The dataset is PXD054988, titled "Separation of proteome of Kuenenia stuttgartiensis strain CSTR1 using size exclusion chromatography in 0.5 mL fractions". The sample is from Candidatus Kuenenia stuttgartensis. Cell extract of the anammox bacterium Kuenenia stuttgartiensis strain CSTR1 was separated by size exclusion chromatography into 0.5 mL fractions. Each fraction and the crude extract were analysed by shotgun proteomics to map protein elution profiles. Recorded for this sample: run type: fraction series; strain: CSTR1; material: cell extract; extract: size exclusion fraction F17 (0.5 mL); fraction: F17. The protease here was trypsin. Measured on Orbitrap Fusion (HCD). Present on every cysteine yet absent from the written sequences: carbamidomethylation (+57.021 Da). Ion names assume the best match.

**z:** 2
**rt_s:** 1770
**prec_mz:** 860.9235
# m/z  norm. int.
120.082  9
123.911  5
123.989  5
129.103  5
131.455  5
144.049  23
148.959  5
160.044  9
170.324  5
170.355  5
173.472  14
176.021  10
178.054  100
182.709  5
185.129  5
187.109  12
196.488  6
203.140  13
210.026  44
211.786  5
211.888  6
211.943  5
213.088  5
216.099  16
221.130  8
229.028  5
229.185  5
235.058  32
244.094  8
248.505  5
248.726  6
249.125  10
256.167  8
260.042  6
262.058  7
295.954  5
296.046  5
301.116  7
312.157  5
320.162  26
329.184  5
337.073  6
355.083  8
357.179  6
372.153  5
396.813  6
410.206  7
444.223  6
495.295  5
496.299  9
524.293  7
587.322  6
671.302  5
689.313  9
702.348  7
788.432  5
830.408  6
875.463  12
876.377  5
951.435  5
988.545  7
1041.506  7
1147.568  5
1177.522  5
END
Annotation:
Imm-F 120.082
y2-18 185.129
y2 203.140
b2 216.099
y3-18 256.167
b3-17 312.157
b3 329.184
b7-18 671.302
b7 689.313
b11 1147.568
Putative peptide: TNIDSGTPTFIQDGAIA (prob. 85%)
Modified residues: none; Chemical formula: C74H117N19O28; Theoretical neutral mass: 1719.8315 Da; Bonds covered: 5 of 16; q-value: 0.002; Protein's organism: Kuenenia stuttgartiensis; Residues whose order the peaks leave open: T1-N2, D4-T7, P8-I11, Q12-A15, I16-A17